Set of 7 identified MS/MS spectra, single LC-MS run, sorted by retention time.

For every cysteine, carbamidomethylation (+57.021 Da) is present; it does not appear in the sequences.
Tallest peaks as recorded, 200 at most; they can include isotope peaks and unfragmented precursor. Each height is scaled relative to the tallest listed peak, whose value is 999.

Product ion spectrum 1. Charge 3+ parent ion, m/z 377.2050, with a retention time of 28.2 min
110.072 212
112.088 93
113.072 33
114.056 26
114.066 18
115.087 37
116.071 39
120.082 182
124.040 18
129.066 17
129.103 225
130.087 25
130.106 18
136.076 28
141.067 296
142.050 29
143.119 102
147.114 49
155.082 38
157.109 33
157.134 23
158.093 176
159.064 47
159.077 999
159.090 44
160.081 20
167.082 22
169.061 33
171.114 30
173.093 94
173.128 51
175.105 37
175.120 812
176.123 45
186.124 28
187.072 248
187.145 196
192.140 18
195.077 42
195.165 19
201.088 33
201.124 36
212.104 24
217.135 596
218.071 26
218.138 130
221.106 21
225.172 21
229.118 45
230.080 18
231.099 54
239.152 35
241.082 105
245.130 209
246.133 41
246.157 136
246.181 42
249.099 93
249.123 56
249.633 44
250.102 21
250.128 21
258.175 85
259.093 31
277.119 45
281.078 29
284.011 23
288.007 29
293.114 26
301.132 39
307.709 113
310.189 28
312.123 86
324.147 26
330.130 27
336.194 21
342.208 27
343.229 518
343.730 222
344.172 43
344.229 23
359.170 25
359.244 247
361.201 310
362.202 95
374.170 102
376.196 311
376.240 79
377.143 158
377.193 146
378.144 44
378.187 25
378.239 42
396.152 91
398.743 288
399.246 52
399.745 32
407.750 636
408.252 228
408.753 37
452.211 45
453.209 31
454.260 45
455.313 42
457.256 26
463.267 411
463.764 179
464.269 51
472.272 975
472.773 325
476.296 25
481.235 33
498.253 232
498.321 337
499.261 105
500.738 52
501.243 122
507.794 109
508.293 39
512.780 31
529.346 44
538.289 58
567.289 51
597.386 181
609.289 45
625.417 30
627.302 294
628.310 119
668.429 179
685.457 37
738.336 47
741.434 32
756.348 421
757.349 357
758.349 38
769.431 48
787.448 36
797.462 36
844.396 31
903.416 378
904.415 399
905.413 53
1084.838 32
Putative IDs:
1) DAEEAVRIAR (confident, 99%)
Modified residues: none; Mass error: +3.9 ppm; Neutral mass: 1128.593 Da
Fragment assignments:
  175.120 y1
  246.157 y2
  359.244 y3
  258.175 y4++
  307.709 y5++
  685.457 y6
  343.229 y6++
  407.750 y7++
  472.272 y8++
  507.794 y9++
  187.072 b2
  157.109 y1-H2O
  158.093 y1-NH3
  498.321 y4-NH3
  597.386 y5-NH3
  668.429 y6-NH3
  797.462 y7-NH3
  398.743 y7-H2O++
  463.267 y8-H2O++
  169.061 b2-H2O
  159.077 a2
  143.119 int AV-CO
  171.114 int AV
  173.093 int AE-CO
  201.088 int AE
  231.099 int EE-CO
  241.082 int EE-H2O
  259.093 int EE
  312.123 int AEE-H2O
  330.130 int AEE
  112.088 imm(R-NH3)
  160.081 a2 M+1
  176.123 y1 M+1
  343.730 y6++ M+1
  344.229 y6++ M+2
  399.246 y7-H2O++ M+1
  399.745 y7-H2O++ M+2
  408.252 y7++ M+1
  408.753 y7++ M+2
  463.764 y8-H2O++ M+1
  464.269 y8-H2O++ M+2
  472.773 y8++ M+1
  508.293 y9++ M+1

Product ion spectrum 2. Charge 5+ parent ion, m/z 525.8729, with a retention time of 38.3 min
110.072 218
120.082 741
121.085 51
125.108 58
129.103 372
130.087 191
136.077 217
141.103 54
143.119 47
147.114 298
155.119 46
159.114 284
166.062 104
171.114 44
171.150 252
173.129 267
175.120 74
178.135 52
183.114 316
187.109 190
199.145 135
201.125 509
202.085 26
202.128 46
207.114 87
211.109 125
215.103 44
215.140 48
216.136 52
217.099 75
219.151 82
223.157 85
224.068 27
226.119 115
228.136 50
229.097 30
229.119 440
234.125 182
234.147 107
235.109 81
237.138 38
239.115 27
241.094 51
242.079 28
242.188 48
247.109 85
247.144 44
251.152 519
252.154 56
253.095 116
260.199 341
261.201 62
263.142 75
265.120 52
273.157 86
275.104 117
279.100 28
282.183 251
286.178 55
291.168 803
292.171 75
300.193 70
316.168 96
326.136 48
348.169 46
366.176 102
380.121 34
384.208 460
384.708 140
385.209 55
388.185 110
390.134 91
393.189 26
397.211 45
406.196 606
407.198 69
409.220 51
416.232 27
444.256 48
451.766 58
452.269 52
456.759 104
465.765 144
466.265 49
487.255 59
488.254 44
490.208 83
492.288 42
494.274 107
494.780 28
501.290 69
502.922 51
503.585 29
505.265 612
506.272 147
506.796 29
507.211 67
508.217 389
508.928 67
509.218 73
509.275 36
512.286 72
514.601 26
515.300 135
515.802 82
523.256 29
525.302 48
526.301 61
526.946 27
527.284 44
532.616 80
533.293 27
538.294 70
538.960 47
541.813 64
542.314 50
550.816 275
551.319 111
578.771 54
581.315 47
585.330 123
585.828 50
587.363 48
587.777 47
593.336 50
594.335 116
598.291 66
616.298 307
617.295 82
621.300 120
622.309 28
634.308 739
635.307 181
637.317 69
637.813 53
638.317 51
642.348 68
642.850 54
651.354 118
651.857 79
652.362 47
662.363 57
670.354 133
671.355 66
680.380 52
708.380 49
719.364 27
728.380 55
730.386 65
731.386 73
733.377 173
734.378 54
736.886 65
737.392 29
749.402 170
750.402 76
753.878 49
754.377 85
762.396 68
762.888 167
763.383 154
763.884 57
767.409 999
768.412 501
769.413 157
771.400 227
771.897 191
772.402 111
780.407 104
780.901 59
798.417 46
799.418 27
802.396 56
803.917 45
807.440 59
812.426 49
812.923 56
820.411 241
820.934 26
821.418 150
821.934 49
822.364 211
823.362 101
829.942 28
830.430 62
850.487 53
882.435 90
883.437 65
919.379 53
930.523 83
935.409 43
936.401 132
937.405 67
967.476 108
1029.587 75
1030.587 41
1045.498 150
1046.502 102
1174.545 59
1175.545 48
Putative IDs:
1) LHDKVHTVVASNNGSVFSVEVDGSK (confident, 99%)
Modified residues: none; Mass error: +3.3 ppm; Neutral mass: 2624.328 Da
Fragment assignments:
  147.114 y1
  234.147 y2
  291.168 y3
  406.196 y4
  505.265 y5
  634.308 y6
  733.377 y7
  820.411 y8
  967.476 y9
  251.152 b2
  366.176 b3
  494.274 b4
  593.336 b5
  416.232 b7++
  930.523 b8
  465.765 b8++
  1029.587 b9
  515.300 b9++
  550.816 b10++
  594.335 b11++
  651.354 b12++
  708.380 b13++
  736.886 b14++
  780.407 b15++
  829.942 b16++
  129.103 y1-H2O
  130.087 y1-NH3
  216.136 y2-H2O
  273.157 y3-H2O
  388.185 y4-H2O
  487.255 y5-H2O
  616.298 y6-H2O
  802.396 y8-H2O
  348.169 b3-H2O
  456.759 b8-H2O++
  541.813 b10-H2O++
  585.330 b11-H2O++
  642.348 b12-H2O++
  728.380 b14-NH3++
  771.400 b15-H2O++
  820.934 b16-H2O++
  223.157 a2
  143.119 int VA-CO
  159.114 int SV-CO
  171.114 int VA
  171.150 int VV-CO
  173.129 int TV-CO
  183.114 int TV-H2O
  187.109 int SV
  199.145 int VV
  201.125 int TV
  202.085 int SN
  207.114 int FS-CO
  211.109 int VE-H2O
  215.103 int VD
  217.099 int FS-H2O
  219.151 int VF-CO
  229.119 int VE
  235.109 int FS
  237.138 int VH
  239.115 int HT
  247.144 int VF
  253.095 int HD
  282.183 int TVV-H2O
  300.193 int TVV
  110.072 imm(H)
  120.082 imm(F)
  121.085 imm(F) M+1
  202.128 int TV M+1
  252.154 b2 M+1
  292.171 y3 M+1
  407.198 y4 M+1
  466.265 b8++ M+1
  506.272 y5 M+1
  515.802 b9++ M+1
  542.314 b10-H2O++ M+1
  551.319 b10++ M+1
  585.828 b11-H2O++ M+1
  635.307 y6 M+1
  642.850 b12-H2O++ M+1
  651.857 b12++ M+1
  652.362 b12++ M+2
  734.378 y7 M+1
  737.392 b14++ M+1
  771.897 b15-H2O++ M+1
  772.402 b15-H2O++ M+2
  821.418 y8 M+1
  1030.587 b9 M+1

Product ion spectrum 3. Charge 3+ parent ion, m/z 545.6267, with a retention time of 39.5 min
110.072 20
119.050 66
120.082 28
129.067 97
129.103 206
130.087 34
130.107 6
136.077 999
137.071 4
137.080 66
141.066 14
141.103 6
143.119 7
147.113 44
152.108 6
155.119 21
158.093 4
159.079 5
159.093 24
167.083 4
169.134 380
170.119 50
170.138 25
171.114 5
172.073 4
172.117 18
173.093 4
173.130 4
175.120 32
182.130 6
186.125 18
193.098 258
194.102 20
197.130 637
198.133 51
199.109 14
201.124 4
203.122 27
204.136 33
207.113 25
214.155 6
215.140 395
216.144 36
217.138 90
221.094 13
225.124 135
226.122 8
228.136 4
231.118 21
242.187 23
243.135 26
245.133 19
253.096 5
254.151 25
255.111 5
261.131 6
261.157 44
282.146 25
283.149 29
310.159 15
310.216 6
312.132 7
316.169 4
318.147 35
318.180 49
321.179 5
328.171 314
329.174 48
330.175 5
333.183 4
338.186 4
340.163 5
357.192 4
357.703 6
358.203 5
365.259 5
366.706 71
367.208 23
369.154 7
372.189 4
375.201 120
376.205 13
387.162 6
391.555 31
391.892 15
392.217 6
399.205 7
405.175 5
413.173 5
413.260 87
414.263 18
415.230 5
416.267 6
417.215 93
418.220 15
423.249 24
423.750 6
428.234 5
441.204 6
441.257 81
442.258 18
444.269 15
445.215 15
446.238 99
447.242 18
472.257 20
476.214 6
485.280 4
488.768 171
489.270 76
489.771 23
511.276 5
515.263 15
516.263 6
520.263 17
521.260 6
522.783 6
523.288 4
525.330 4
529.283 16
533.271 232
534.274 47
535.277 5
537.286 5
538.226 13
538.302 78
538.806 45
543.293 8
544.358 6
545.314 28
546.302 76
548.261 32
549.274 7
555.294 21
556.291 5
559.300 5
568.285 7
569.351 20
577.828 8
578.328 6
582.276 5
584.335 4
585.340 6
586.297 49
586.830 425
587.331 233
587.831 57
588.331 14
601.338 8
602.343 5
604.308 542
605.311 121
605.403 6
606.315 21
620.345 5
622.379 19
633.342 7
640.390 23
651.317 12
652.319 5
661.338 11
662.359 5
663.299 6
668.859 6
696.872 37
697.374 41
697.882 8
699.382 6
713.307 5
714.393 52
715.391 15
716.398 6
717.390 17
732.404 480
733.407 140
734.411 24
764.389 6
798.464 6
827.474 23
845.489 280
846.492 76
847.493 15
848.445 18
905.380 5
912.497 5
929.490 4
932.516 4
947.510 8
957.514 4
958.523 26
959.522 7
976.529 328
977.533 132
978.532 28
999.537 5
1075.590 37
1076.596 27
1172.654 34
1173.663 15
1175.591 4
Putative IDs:
1) EIGYPVMIKASAGGGGK (confident, 99%)
Modified residues: none; Mass error: +5.2 ppm; Neutral mass: 1633.858 Da
Fragment assignments:
  147.113 y1
  204.136 y2
  261.157 y3
  318.180 y4
  375.201 y5
  446.238 y6
  533.271 y7
  604.308 y8
  732.404 y9
  366.706 y9++
  845.489 y10
  423.249 y10++
  976.529 y11
  488.768 y11++
  1075.590 y12
  538.302 y12++
  1172.654 y13
  586.830 y13++
  696.872 y15++
  243.135 b2
  129.103 y1-H2O
  130.087 y1-NH3
  186.125 y2-H2O
  515.263 y7-H2O
  586.297 y8-H2O
  714.393 y9-H2O
  357.703 y9-H2O++
  827.474 y10-H2O
  958.523 y11-H2O
  577.828 y13-H2O++
  225.124 b2-H2O
  282.146 b3-H2O
  445.215 b4-H2O
  543.293 b10-NH3++
  215.140 a2
  129.067 int AG
  141.066 int AS-H2O
  143.119 int IG-CO
  159.079 int AS
  169.134 int PV-CO
  171.114 int IG
  172.073 int GGG
  193.098 int GY-CO
  197.130 int PV
  203.122 int VM-CO
  217.138 int MI-CO
  221.094 int GY
  231.118 int VM
  242.187 int IK
  245.133 int MI
  318.147 int GYP
  328.171 int PVM
  417.215 int GYPV
  441.257 int PVMI
  444.269 int MIKA
  569.351 int PVMIK
  640.390 int PVMIKA
  136.077 imm(Y)
  130.107 y1-H2O M+1
  137.080 imm(Y) M+1
  170.138 int PV-CO M+1
  194.102 int GY-CO M+1
  198.133 int PV M+1
  216.144 a2 M+1
  329.174 int PVM M+1
  330.175 int PVM M+2
  358.203 y9-H2O++ M+1
  367.208 y9++ M+1
  376.205 y5 M+1
  418.220 int GYPV M+1
  423.750 y10++ M+1
  442.258 int PVMI M+1
  447.242 y6 M+1
  489.270 y11++ M+1
  489.771 y11++ M+2
  516.263 y7-H2O M+1
  534.274 y7 M+1
  535.277 y7 M+2
  538.806 y12++ M+1
  578.328 y13-H2O++ M+1
  587.331 y13++ M+1
  587.831 y13++ M+2
  588.331 y13++ M+3
  605.311 y8 M+1
  606.315 y8 M+2
  697.374 y15++ M+1
  697.882 y15++ M+2
  715.391 y9-H2O M+1
  716.398 y9-H2O M+2
  733.407 y9 M+1
  734.411 y9 M+2
  846.492 y10 M+1
  847.493 y10 M+2
  959.522 y11-H2O M+1
  977.533 y11 M+1
  978.532 y11 M+2
  1076.596 y12 M+1
  1173.663 y13 M+1

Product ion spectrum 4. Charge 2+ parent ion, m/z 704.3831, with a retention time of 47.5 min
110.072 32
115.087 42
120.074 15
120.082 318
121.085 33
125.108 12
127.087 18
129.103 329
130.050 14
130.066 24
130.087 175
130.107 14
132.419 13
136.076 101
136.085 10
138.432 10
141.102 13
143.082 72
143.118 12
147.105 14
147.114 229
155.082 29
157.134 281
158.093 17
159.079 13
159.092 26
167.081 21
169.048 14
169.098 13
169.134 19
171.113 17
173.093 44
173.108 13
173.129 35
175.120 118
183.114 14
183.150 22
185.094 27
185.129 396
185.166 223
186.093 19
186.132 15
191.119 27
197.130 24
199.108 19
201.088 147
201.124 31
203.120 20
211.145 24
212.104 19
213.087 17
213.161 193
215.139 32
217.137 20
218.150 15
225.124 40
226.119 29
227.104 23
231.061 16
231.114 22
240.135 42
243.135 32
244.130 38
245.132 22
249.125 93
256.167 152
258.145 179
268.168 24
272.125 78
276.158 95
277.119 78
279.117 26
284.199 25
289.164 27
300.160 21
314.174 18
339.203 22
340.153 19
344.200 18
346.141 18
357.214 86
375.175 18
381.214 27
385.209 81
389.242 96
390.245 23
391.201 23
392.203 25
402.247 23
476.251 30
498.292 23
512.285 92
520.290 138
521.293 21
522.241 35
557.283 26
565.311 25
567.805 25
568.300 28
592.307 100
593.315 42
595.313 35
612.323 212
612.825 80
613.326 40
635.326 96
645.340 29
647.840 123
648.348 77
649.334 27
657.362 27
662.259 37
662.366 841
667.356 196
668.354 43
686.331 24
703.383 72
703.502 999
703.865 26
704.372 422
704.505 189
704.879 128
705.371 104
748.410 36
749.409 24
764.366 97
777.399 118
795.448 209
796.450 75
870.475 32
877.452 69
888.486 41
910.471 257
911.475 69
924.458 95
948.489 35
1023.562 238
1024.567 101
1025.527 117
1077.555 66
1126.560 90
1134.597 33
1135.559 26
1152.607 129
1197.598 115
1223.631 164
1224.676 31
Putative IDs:
1) LAAELN[Deamidated]KFMLEK (confident, 99%)
Modified residues: deamidation on N6; Mass error: +2.6 ppm; Neutral mass: 1406.752 Da
Fragment assignments:
  147.114 y1
  276.158 y2
  389.242 y3
  520.290 y4
  667.356 y5
  795.448 y6
  910.471 y7
  1023.562 y8
  512.285 y8++
  1152.607 y9
  1223.631 y10
  612.323 y10++
  647.840 y11++
  185.129 b2
  256.167 b3
  385.209 b4
  498.292 b5
  888.486 b8
  129.103 y1-H2O
  130.087 y1-NH3
  258.145 y2-H2O
  649.334 y5-H2O
  1134.597 y9-H2O
  1135.559 y9-NH3
  567.805 y9-H2O++
  568.300 y9-NH3++
  595.313 b6-H2O
  870.475 b8-H2O
  157.134 a2
  357.214 a4
  115.087 int AA-CO
  143.082 int AA
  173.093 int AE-CO
  201.088 int AE
  215.139 int EL-CO
  217.137 int ML-CO
  225.124 int EL-H2O
  243.135 int EL
  244.130 int N[Deamidated]K
  245.132 int ML
  272.125 int AAE
  279.117 int FM
  314.174 int AEL
  391.201 int N[Deamidated]KF
  392.203 int FML
  522.241 int N[Deamidated]KFM
  120.082 imm(F)
  121.085 imm(F) M+1
  186.132 b2 M+1
  390.245 y3 M+1
  521.293 y4 M+1
  612.825 y10++ M+1
  613.326 y10++ M+2
  648.348 y11++ M+1
  668.354 y5 M+1
  796.450 y6 M+1
  911.475 y7 M+1
  1024.567 y8 M+1

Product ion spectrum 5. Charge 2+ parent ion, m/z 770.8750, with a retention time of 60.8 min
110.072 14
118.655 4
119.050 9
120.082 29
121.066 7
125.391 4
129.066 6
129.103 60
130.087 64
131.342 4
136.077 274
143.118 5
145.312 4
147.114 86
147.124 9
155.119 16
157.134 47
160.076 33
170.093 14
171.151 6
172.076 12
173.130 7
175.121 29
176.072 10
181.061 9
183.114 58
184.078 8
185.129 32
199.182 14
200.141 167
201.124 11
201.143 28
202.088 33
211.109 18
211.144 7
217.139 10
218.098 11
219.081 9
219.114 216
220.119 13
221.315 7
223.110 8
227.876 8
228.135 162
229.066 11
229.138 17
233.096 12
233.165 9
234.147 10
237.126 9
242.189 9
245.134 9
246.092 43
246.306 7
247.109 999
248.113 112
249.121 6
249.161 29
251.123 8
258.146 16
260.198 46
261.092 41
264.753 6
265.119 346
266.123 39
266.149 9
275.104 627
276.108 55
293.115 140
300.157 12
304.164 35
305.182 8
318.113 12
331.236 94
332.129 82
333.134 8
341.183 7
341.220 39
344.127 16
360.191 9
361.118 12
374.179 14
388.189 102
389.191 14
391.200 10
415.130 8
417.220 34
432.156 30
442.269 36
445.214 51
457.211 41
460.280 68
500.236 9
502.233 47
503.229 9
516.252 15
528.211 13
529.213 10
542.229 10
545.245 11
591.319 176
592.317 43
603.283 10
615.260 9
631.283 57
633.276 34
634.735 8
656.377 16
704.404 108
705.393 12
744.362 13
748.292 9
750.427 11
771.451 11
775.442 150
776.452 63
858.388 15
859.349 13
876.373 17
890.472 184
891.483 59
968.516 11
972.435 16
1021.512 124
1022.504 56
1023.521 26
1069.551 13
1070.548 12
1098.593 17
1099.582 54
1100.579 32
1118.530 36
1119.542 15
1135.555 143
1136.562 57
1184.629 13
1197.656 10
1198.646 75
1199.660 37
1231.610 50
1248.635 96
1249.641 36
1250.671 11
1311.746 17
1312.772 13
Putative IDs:
1) [Acetyl]-SYLNMDAIMEAIK (confident, 99%)
Modified residues: acetylation on the N-terminus; Mass error: +2.7 ppm; Neutral mass: 1539.735 Da
Fragment assignments:
  147.114 y1
  260.198 y2
  331.236 y3
  460.280 y4
  591.319 y5
  704.404 y6
  775.442 y7
  890.472 y8
  1021.512 y9
  1135.555 y10
  1248.635 y11
  293.115 b2
  129.103 y1-H2O
  130.087 y1-NH3
  242.189 y2-H2O
  442.269 y4-H2O
  1118.530 y10-NH3
  1231.610 y11-NH3
  275.104 b2-H2O
  388.189 b3-H2O
  502.233 b4-H2O
  633.276 b5-H2O
  265.119 a2
  157.134 int AI-CO
  185.129 int AI
  200.141 int LN-CO
  217.139 int IM-CO
  218.098 int NM-CO
  228.135 int LN
  233.096 int ME-CO
  245.134 int IM
  246.092 int NM
  261.092 int ME
  300.157 int DAI
  318.113 int MDA
  332.129 int MEA
  361.118 int NMD
  374.179 int IME
  391.200 int YLN
  432.156 int NMDA
  445.214 int AIME
  136.077 imm(Y)
  201.143 int LN-CO M+1
  229.138 int LN M+1
  266.123 a2 M+1
  276.108 b2-H2O M+1
  333.134 int MEA M+1
  389.191 b3-H2O M+1
  592.317 y5 M+1
  776.452 y7 M+1
  1119.542 y10-NH3 M+1
  1136.562 y10 M+1
  1249.641 y11 M+1

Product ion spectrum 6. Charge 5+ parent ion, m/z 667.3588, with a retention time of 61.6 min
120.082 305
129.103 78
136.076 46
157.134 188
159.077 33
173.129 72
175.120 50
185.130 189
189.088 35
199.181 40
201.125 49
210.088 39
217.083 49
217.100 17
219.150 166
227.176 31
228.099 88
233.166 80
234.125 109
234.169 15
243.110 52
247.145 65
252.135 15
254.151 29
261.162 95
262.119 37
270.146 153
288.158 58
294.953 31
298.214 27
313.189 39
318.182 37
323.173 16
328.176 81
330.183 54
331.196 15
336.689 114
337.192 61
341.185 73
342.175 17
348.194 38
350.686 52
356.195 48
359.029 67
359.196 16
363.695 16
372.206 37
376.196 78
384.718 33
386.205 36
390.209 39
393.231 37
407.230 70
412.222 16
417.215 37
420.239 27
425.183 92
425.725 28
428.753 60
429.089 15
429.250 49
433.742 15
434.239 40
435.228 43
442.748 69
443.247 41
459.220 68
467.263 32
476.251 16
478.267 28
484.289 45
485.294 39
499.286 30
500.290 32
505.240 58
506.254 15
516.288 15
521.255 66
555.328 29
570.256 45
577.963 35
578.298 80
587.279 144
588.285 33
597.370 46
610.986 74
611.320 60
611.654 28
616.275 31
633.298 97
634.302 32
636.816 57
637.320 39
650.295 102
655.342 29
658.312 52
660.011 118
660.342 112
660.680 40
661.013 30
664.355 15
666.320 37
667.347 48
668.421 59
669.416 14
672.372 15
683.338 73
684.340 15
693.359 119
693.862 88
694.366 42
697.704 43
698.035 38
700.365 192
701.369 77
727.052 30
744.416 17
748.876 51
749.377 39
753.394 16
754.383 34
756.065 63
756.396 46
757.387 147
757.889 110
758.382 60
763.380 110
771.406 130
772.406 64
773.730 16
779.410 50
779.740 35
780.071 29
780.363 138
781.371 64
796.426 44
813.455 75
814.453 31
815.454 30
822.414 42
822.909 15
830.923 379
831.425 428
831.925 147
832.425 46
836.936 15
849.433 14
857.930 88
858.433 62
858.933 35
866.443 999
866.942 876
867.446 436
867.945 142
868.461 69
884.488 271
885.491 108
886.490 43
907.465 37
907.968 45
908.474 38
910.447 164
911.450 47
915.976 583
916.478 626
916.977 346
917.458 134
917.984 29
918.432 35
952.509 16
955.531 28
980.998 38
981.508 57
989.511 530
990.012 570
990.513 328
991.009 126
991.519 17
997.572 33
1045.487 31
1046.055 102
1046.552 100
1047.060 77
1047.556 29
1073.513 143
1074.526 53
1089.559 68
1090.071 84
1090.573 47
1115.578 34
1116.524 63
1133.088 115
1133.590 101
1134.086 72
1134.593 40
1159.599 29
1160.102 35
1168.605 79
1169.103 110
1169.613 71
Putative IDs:
1) SEKNQLLAIASSLFVAFQLRAQHFQENSR (confident, 99%)
Modified residues: none; Mass error: +4.5 ppm; Neutral mass: 3331.758 Da
Fragment assignments:
  175.120 y1
  376.196 y3
  505.240 y4
  633.298 y5
  780.363 y6
  1045.487 y8
  1116.524 y9
  636.816 y10++
  693.359 y11++
  757.387 y12++
  830.923 y13++
  866.443 y14++
  577.963 y14+++
  915.976 y15++
  610.986 y15+++
  989.511 y16++
  660.011 y16+++
  1046.055 y17++
  697.704 y17+++
  1089.559 y18++
  1133.088 y19++
  1168.605 y20++
  779.410 y20+++
  217.083 b2
  459.220 b4
  587.279 b5
  700.365 b6
  350.686 b6++
  813.455 b7
  407.230 b7++
  884.488 b8
  442.748 b8++
  997.572 b9
  499.286 b9++
  616.275 y5-NH3
  748.876 y12-NH3++
  822.414 y13-NH3++
  857.930 y14-NH3++
  907.465 y15-NH3++
  980.998 y16-NH3++
  1159.599 y20-H2O++
  570.256 b5-NH3
  683.338 b6-NH3
  342.175 b6-NH3++
  796.426 b7-NH3
  433.742 b8-H2O++
  434.239 b8-NH3++
  189.088 a2
  672.372 a6
  157.134 int LA-CO
  159.077 int AS
  173.129 int SL-CO
  185.130 int LA
  199.181 int LL-CO
  201.125 int SL
  219.150 int FV-CO
  227.176 int LL
  233.166 int LF-CO
  243.110 int NQ
  247.145 int FV
  261.162 int LF
  270.146 int SSL-H2O
  288.158 int SSL
  298.214 int LLA
  318.182 int FVA
  330.183 int SLF-H2O
  348.194 int SLF
  356.195 int NQL
  359.196 int IASS
  435.228 int SSLF
  484.289 int KNQL
  120.082 imm(F)
  234.169 int LF-CO M+1
  443.247 b8++ M+1
  588.285 b5 M+1
  611.320 y15+++ M+1
  611.654 y15+++ M+2
  634.302 y5 M+1
  637.320 y10++ M+1
  660.342 y16+++ M+1
  660.680 y16+++ M+2
  661.013 y16+++ M+3
  684.340 b6-NH3 M+1
  693.862 y11++ M+1
  694.366 y11++ M+2
  698.035 y17+++ M+1
  701.369 b6 M+1
  749.377 y12-NH3++ M+1
  757.889 y12++ M+1
  779.740 y20+++ M+1
  780.071 y20+++ M+2
  781.371 y6 M+1
  814.453 b7 M+1
  815.454 b7 M+2
  822.909 y13-NH3++ M+1
  831.425 y13++ M+1
  831.925 y13++ M+2
  832.425 y13++ M+3
  858.433 y14-NH3++ M+1
  858.933 y14-NH3++ M+2
  866.942 y14++ M+1
  867.446 y14++ M+2
  867.945 y14++ M+3
  885.491 b8 M+1
  886.490 b8 M+2
  907.968 y15-NH3++ M+1
  908.474 y15-NH3++ M+2
  916.478 y15++ M+1
  916.977 y15++ M+2
  981.508 y16-NH3++ M+1
  990.012 y16++ M+1
  990.513 y16++ M+2
  991.009 y16++ M+3
  1046.552 y17++ M+1
  1047.060 y17++ M+2
  1047.556 y17++ M+3
  1133.590 y19++ M+1
  1134.086 y19++ M+2
  1134.593 y19++ M+3
  1160.102 y20-H2O++ M+1
  1169.103 y20++ M+1
  1169.613 y20++ M+2
Probable co-eluting peptide: NFYFLEMNTR/2 at m/z 667.81, with b2 262.119, y3 390.209, b3 425.183, y4 521.255, y5 650.295, y6 763.380, y7 910.447, y8 1073.513

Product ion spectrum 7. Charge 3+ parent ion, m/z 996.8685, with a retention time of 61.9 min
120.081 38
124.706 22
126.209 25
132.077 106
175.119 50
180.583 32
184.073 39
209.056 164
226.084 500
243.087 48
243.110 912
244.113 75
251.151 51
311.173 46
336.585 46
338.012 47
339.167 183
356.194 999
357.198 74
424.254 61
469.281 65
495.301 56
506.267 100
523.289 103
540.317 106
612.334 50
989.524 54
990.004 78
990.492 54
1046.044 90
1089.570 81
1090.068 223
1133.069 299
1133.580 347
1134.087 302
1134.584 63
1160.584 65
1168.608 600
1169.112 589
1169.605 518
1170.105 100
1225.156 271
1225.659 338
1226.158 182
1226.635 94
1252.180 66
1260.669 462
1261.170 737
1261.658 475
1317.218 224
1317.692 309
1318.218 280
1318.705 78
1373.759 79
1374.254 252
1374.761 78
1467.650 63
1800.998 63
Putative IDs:
1) NQLLAIASSLFVAFQLRAQHFQENSR (fairly confident, 90%)
Modified residues: none; Mass error: +3.6 ppm; Neutral mass: 2987.584 Da
Fragment assignments:
  175.119 y1
  989.524 y16++
  1046.044 y17++
  1089.570 y18++
  1133.069 y19++
  1168.608 y20++
  1225.156 y21++
  1260.669 y22++
  1317.218 y23++
  1373.759 y24++
  243.110 b2
  356.194 b3
  469.281 b4
  540.317 b5
  226.084 b2-NH3
  339.167 b3-NH3
  523.289 b5-NH3
  120.081 imm(F)
  244.113 b2 M+1
  357.198 b3 M+1
  1133.580 y19++ M+1
  1134.087 y19++ M+2
  1134.584 y19++ M+3
  1169.112 y20++ M+1
  1169.605 y20++ M+2
  1170.105 y20++ M+3
  1225.659 y21++ M+1
  1226.158 y21++ M+2
  1261.170 y22++ M+1

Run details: Species: Homo sapiens. Digestion of the proteins employed trypsin. The peptide ions were fragmented by HCD.